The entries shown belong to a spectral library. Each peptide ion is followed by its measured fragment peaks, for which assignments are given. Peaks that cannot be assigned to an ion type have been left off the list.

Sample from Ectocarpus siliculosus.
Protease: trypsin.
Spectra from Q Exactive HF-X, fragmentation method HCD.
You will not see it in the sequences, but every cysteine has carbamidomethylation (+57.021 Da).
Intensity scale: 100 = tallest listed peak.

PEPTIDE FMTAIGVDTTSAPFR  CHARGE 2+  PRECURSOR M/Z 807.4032
* 120.081=47 = imm(F)
* 143.118=10 = internal IG-28
* 155.082=6 = internal TA-18
* 157.134=6 = internal AI-28
* 171.113=8 = internal IG
* 173.092=12 = internal TA
* 175.119=19 = y1
* 185.129=6 = internal AI
* 242.150=9 = internal AIG
* 251.122=33 = a2
* 279.117=27 = b2
* 286.120=6 = internal MTA-18
* 286.175=7 = internal TAI
* 304.133=6 = internal MTA
* 362.154=24 = b3-18
* 380.164=21 = b3
* 419.241=15 = y3
* 433.190=27 = b4-18
* 451.201=13 = b4
* 490.277=6 = y4
* 577.314=7 = y5
* 678.361=8 = y6
* 779.405=26 = y7
* 894.433=34 = y8
* 993.501=16 = y9
* 1050.522=100 = y10
* 1163.607=27 = y11
* 1234.644=14 = y12
* 1335.693=16 = y13
Reliability: secure

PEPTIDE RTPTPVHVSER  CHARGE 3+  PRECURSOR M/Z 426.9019
* 102.055=7 = imm(E)
* 110.072=100 = imm(H)
* 158.092=5 = y1-17
* 175.119=33 = y1
* 314.164=39 = y5^2+
* 391.194=25 = y3
* 395.223=12 = b7^2+
* 412.227=12 = y7^2+
* 438.246=12 = b4-18
* 456.256=42 = b4
* 490.262=42 = y4
* 627.320=37 = y5
* 726.387=5 = y6
* 823.444=5 = y7
Reliability: secure

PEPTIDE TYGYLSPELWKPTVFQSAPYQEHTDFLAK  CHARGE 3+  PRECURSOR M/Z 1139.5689
* 237.123=50 = a2
* 265.117=33 = b2
* 322.139=48 = b3
* 340.186=15 = internal PEL
* 457.207=34 = a4
* 478.303=30 = y4
* 485.202=20 = b4
* 654.364=17 = internal PELWK
* 674.829=40 = y11^2+
* 831.444=18 = y7
* 960.479=21 = y8
* 1040.013=16 = y18^2+
* 1095.535=18 = y19-17^2+
* 1104.070=17 = y19^2+
* 1348.655=100 = y11
* 1366.695=53 = y23^2+
* 1401.688=17 = y12-18
* 1402.666=17 = y12-17
* 1410.208=39 = y24^2+
* 1410.699=89 = y24^2+ isotope
* 1419.670=19 = y12
* 1466.722=27 = y25^2+
* 1506.734=28 = y13
* 1576.782=17 = y27^2+
* 1781.858=19 = y15
* 2079.021=33 = y18
Reliability: secure